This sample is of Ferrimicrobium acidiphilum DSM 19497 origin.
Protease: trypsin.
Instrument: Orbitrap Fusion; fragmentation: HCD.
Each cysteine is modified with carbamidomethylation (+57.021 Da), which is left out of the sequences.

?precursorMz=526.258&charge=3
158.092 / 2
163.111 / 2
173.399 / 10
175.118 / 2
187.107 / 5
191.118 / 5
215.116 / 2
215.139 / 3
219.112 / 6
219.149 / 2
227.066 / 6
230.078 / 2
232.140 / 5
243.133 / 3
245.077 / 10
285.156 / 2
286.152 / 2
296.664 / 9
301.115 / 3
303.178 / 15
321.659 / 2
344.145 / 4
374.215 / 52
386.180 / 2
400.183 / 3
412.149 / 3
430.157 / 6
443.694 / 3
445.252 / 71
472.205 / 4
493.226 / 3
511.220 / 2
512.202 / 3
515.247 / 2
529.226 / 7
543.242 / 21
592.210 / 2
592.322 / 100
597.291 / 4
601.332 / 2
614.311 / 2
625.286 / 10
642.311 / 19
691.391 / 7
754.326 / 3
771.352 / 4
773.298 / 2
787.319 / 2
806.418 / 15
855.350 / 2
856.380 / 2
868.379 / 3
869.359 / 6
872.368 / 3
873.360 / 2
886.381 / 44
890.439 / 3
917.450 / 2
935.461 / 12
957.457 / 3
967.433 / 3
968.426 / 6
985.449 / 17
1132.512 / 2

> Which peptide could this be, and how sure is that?
IEDNAVEDVFAAAGR (confidence 99%)

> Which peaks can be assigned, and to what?
158.092 [y1-NH3] | 175.118 [y1] | 191.118 [internal-FA-CO] | 215.116 [y2-NH3] | 215.139 [a2] | 219.112 [internal-FA] | 227.066 [internal-ED-H2O] | 230.078 [internal-DN] | 232.140 [y2] | 243.133 [b2] | 245.077 [internal-ED] | 285.156 [internal-NAV] | 286.152 [y3-NH3] | 296.664 [y6(2+)] | 301.115 [internal-DNA] | 303.178 [y3] | 344.145 [internal-VED] | 374.215 [y4] | 400.183 [internal-DNAV] | 430.157 [internal-EDNA] | 445.252 [y5] | 472.205 [b4] | 515.247 [a5] | 543.242 [b5] | 592.322 [y6] | 625.286 [b6-NH3] | 642.311 [b6] | 691.391 [y7] | 754.326 [b7-NH3] | 771.352 [b7] | 806.418 [y8] | 869.359 [b8-NH3] | 886.381 [b8] | 917.450 [y9-H2O] | 935.461 [y9] | 957.457 [a9] | 967.433 [b9-H2O] | 968.426 [b9-NH3] | 985.449 [b9] | 1132.512 [b10]

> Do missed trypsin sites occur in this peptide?
It has none.

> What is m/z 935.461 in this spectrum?
m/z 935.461, ion y9, the last 9 residues (EDVFAAAGR), charge 1+.